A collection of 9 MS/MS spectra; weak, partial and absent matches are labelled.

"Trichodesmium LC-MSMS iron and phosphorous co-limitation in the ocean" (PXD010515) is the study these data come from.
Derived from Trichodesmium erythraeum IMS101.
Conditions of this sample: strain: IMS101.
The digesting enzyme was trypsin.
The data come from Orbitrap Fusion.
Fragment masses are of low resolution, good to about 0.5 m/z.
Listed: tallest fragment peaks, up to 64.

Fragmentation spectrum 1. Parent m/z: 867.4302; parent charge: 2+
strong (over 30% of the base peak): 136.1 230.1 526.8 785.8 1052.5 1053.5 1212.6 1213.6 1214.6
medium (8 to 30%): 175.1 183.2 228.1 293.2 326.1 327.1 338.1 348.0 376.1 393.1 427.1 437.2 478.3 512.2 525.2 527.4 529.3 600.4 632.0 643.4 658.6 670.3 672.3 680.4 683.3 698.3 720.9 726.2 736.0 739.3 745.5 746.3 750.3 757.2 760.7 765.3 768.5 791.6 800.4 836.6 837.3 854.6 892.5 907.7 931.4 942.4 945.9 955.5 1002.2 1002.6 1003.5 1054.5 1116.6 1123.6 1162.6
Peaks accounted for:
- 175.1: y1
- 600.4: y6
- 800.4: y8
- 931.4: y9
- 1002.6: y10
- 1212.6: y12
- 230.1: b2
- 393.1: b3
- 376.1: b3-NH3
- 136.1: immonium Y
- 1003.5: y10 13C
- 1213.6: y12 13C
Top candidate: DNYEPIAMAELAIAGR (very strong, 99%)
Intensity explained: 30%
Backbone bonds with an ion: 8 of 15
Stretches of unproven order: D1-N2, P5-I6, A9-E10, L11-G15

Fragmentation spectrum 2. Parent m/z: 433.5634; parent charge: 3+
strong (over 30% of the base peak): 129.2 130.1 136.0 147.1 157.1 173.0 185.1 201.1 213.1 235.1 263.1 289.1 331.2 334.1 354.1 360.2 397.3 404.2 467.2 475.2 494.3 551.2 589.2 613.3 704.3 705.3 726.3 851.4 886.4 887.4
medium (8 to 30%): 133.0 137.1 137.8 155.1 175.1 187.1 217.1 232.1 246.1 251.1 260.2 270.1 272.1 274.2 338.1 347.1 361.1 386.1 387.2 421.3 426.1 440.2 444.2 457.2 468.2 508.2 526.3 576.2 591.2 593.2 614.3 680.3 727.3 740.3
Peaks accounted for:
- 147.1: y1
- 260.2: y2
- 397.3: y3
- 526.3: y4
- 613.3: y5
- 726.3: y6
- 886.4: y7
- 444.2: y7++
- 213.1: b2
- 387.2: b7++
- 185.1: a2
- 508.2: y8++ or y4-H2O
- 614.3: y5 13C
Top candidate: VLAEC(cam)LSEHLK (very strong, 99%)
Intensity explained: 23%
Backbone bonds with an ion: 8 of 10
Stretches of unproven order: V1-L2, A3-E4

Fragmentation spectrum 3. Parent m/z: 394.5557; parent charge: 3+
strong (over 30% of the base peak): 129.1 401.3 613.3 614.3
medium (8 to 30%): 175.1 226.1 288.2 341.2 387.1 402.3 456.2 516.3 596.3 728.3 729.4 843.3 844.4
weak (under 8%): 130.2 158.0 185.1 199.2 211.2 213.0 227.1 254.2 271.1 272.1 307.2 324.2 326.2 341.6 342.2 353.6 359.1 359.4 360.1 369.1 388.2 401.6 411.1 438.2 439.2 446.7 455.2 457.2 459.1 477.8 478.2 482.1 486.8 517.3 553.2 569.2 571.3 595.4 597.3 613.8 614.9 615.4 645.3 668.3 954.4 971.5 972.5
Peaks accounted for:
- 175.1: y1
- 288.2: y2
- 401.3: y3
- 516.3: y4
- 613.3: y5
- 307.2: y5++
- 728.3: y6
- 843.3: y7
- 971.5: y8
- 211.2: b2
- 569.2: b5
- 158.0: y1-NH3
- 271.1: y2-NH3
- 596.3: y5-NH3
- 597.3: y5-NH3 13C
Top candidate: IPKDDPDLLR (very strong, 99%)
Intensity explained: 43%
Backbone bonds with an ion: 8 of 9
Stretches of unproven order: I1-P2

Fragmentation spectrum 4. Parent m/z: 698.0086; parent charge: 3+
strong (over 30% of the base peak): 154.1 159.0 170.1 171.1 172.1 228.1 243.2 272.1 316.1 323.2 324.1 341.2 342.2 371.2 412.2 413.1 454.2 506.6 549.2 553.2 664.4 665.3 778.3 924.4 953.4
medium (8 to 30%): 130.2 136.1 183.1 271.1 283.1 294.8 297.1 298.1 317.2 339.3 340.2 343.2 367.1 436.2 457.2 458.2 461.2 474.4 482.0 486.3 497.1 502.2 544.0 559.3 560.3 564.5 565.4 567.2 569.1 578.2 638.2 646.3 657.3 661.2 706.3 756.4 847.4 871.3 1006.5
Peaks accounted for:
- 367.1: y3
- 454.2: y4
- 567.2: y5
- 664.4: y6
- 778.3: y7
- 661.2: y12++
- 271.1: b3
- 457.2: b4
- 436.2: y4-H2O
- 646.3: y6-H2O
- 569.1: b5-NH3
- 243.2: a3
- 136.1: immonium Y
- 159.0: immonium W
Top candidate: GNVWEWLSDNLNPLSGYK (very strong, 99%)
Intensity explained: 24%
Backbone bonds with an ion: 8 of 17
Stretches of unproven order: G1-V3, E5-W6, L7-L11, G16-K18

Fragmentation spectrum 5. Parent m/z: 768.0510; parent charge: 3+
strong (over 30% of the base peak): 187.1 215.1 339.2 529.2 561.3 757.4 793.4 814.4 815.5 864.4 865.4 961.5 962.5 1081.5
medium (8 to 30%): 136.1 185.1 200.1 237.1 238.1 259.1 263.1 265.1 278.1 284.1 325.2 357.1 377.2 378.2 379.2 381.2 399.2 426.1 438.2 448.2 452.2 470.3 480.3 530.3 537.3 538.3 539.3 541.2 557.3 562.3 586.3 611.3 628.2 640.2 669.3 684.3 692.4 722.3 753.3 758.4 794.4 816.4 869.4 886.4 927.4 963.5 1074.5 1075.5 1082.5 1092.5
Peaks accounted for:
- 529.2: y4
- 692.4: y5
- 793.4: y6
- 864.4: y7
- 1092.5: y9
- 265.1: b2
- 1074.5: y9-H2O
- 561.3: b10-H2O++
- 237.1: a2
- 136.1: immonium Y
- 794.4: y6 13C
Top candidate: TYLLGDEFSIADIATYPWAR (strong, 90%)
Intensity explained: 20%
Backbone bonds with an ion: 6 of 19
Stretches of unproven order: T1-Y2, L3-A11, D12-I13, P17-R20

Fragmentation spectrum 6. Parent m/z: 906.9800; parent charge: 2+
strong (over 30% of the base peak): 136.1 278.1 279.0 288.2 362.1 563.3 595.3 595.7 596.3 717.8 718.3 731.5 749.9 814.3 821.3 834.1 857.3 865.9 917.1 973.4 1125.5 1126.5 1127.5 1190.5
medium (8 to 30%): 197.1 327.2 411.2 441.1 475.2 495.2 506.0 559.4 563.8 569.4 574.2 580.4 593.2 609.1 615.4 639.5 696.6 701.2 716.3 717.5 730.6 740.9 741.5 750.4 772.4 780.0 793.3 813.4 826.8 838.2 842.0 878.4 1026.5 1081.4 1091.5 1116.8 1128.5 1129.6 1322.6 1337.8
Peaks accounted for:
- 362.1: y4
- 731.5: y8
- 878.4: y9
- 749.9: y15++
- 814.3: y16++
- 593.2: b6-NH3
Top candidate: ADQPPTIVLM(ox)AGLQGTGK (strong, 90%)
Intensity explained: 9%
Backbone bonds with an ion: 5 of 17
Stretches of unproven order: A1-D2, P4-L9, A11-Q14, G15-K18

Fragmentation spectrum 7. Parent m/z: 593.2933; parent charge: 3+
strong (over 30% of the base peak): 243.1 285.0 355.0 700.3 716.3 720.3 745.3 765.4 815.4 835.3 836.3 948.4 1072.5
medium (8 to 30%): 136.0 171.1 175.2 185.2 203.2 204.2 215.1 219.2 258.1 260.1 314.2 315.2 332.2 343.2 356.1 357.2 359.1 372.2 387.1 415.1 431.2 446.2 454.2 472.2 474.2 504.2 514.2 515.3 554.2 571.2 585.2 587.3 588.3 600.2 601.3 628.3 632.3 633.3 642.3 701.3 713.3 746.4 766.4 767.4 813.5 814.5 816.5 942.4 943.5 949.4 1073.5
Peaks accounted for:
- 203.2: y3++
- 504.2: y4
- 632.3: y5
- 515.3: b4
- 815.4: b7
- 387.1: y3-H2O
- 587.3: precursor-H2O+++
Top candidate: QEKETQAM(ox)SPKVEEK (moderate, 70%)

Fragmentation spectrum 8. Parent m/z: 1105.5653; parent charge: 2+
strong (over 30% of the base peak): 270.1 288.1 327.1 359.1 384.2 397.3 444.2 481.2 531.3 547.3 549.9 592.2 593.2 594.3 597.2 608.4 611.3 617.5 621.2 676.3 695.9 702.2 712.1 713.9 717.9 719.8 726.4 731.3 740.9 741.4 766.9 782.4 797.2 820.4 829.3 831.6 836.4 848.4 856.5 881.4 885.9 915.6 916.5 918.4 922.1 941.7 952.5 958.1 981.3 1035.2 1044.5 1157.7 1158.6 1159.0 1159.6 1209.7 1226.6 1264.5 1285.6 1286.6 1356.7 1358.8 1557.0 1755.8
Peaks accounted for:
- 288.1: y2
- 359.1: y3
- 731.3: y6
- 915.6: y8
- 1044.5: y9
- 1157.7: y10
- 1285.6: y11
- 1356.7: y12
- 820.4: y15++
- 270.1: y2-H2O
- 916.5: y8 13C
Top candidate: IGNGNDGPEAQLEALMQLALR (strong, 90%)
Intensity explained: 22%
Backbone bonds with an ion: 9 of 20
Stretches of unproven order: I1-D6, G7-E9, A14-L15, M16-L18, L20-R21

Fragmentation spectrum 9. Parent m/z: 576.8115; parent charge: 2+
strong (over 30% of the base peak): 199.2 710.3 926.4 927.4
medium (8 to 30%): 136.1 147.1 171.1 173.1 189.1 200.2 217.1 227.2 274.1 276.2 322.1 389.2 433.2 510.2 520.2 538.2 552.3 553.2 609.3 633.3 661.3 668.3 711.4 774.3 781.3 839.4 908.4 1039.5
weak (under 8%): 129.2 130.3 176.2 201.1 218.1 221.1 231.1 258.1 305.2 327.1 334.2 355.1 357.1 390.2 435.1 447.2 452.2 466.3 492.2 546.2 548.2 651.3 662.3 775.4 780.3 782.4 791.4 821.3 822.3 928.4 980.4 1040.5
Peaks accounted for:
- 147.1: y1
- 276.2: y2
- 389.2: y3
- 552.3: y4
- 609.3: y5
- 305.2: y5++
- 710.3: y6
- 839.4: y7
- 926.4: y8
- 1039.5: y9
- 520.2: y9++
- 227.2: b2
- 258.1: y2-H2O
- 821.3: y7-H2O
- 822.3: y7-NH3
- 908.4: y8-H2O
- 199.2: a2
- 136.1: immonium Y
- 390.2: y3 13C
- 711.4: y6 13C
- 927.4: y8 13C
- 1040.5: y9 13C
Top candidate: LISETGYLEK (very strong, 99%)
Intensity explained: 57%
Backbone bonds with an ion: 9 of 9
Stretches of unproven order: none